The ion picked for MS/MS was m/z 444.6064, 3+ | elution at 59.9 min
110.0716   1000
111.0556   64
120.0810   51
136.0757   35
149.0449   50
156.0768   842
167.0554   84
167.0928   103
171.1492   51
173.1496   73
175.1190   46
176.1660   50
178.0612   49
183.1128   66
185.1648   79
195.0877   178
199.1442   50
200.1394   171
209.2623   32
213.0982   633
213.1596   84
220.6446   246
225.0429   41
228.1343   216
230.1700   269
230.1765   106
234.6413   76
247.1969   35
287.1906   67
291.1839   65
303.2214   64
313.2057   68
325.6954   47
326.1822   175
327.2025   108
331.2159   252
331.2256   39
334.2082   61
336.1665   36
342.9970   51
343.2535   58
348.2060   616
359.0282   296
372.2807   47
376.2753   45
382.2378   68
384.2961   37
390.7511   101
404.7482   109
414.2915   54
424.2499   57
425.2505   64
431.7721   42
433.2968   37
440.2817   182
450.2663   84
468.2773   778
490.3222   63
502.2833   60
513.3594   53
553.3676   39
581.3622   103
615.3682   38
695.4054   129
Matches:
1. [+229.1629]-THINIVVIGH (confidence 0.99)
PTMs: a TMT 6/10/11-plex tag on the N-terminus; Formula: C58[13C]4H103N16[15N]O15; Calculated monoisotopic mass: 1330.7924 Da; Neutral mass: 1330.797 Da; Order not fixed by the main ion series: none
Explained peaks: 110.0716 [immonium H] | 156.0768 [y1] | 171.1492 [int. VV-CO] | 185.1648 [int. IV-CO] | 195.0877 [y2-H2O] | 199.1442 [int. VV] | 200.1394 [int. IN-CO] | 213.0982 [y2] | 213.1596 [int. IV] | 228.1343 [int. IN] | 230.1700 [cleaved tag] | 234.6413 [b2^2] | 291.1839 [b3^2] | 303.2214 [a1] | 326.1822 [y3] | 327.2025 [int. NIV] | 331.2159 [b1] | 348.2060 [b4^2] | 404.7482 [b5^2] | 425.2505 [y4] | 440.2817 [a2] | 450.2663 [b2-H2O] | 468.2773 [b2] | 553.3676 [a3] | 581.3622 [b3] | 695.4054 [b4]

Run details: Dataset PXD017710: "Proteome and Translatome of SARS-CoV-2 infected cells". The sample is from Homo sapiens. Sample conditions: run type: fraction series; material: cells; fraction: 6. Proteolysis was carried out with trypsin. MS/MS on Q Exactive HF, fragmentation by HCD.